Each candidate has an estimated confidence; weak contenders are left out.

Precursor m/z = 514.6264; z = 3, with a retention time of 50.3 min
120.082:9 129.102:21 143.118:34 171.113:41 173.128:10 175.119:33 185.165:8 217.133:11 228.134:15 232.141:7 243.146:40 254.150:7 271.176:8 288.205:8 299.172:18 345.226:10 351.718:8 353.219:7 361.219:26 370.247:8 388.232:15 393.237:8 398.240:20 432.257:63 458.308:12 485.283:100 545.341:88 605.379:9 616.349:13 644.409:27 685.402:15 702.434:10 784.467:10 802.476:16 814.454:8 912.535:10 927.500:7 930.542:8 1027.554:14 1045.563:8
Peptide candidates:
#1 VAAGVVDGAGTVLASVR (99%)
PTMs: none; Elemental formula: C66H116N20O22; Bonds covered: 11 of 16; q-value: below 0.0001; Organism: Frankia alni; Measured neutral mass: 1540.857 Da; Residues the ladder does not order: V1-A2, A3-G4, G8-A9, G10-T11, S15-V16
Fragment annotation: y5 at 545.34 | y4 at 432.26 | b2 at 171.11 | a2 at 143.12 | y1 at 175.12 | y6 at 644.41 | y3 at 361.22 | b5 at 398.24 | b4 at 299.17 | y8 at 802.48 | int AGV at 228.13 | y11-H2O at 1027.55 | y8-H2O at 784.47 | y10-H2O at 912.54 | a5 at 370.25 | a4 at 271.18 | y10 at 930.54 | y11 at 1045.56
Likely interfering peptide: MKVSAVLESLPGVGR/3 at m/z 514.96, with y2 at 232.14 | y4 at 388.23 | y5 at 485.28 | b6 at 616.35 | y7 at 685.40

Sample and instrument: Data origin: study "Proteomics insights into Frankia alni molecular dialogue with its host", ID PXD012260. The biological material was derived from Frankia alni ACN14a. Sample details: strain: ACN14a. Protein cleavage by trypsin. Mass spectrometer used: Q Exactive.